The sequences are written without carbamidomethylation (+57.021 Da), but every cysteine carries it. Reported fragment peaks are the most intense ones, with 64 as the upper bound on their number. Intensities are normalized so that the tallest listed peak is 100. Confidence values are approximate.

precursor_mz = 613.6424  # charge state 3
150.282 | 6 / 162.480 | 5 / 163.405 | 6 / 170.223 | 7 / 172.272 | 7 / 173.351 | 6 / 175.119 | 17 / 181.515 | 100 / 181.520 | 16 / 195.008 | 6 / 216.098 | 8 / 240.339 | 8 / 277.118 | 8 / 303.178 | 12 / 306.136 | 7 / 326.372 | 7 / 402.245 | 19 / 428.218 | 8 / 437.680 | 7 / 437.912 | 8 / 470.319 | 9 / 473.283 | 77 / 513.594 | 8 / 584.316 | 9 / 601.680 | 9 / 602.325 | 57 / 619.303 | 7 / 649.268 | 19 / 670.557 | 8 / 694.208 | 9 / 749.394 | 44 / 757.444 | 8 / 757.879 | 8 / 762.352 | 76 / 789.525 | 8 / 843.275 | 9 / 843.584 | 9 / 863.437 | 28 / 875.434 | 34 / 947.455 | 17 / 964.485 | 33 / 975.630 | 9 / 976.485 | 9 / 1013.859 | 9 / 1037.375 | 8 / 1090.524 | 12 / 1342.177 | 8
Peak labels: 473.28 y4, 762.35 b6, 602.33 y5, 749.39 y6, 875.43 b7, 964.49 y8, 863.44 y7, 402.25 y3, 649.27 b5, 175.12 y1, 947.46 y8-NH3, 303.18 y2, 1090.52 b9, 976.49 b8, 584.32 y5-H2O, 277.12 FE internal, 216.10 TN internal, 619.30 b10²⁺
Assignment: KMMEEIITNFEAVQR - very strong, 99%
Modified residues: none
Chemical formula: C79H131N21O25S2
Error: -0.7 ppm
Matched intensity: 60%
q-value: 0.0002
Source protein: Uncharacterized protein (CHLRE_06g260950v5, A0A2K3DMQ6)
Residues: 518-532
Species: Chlamydomonas reinhardtii
Residues whose order the peaks leave open: K1-E5

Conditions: Species: Chlamydomonas reinhardtii. Enzyme used for proteolysis: trypsin. Spectrometer: Orbitrap Eclipse.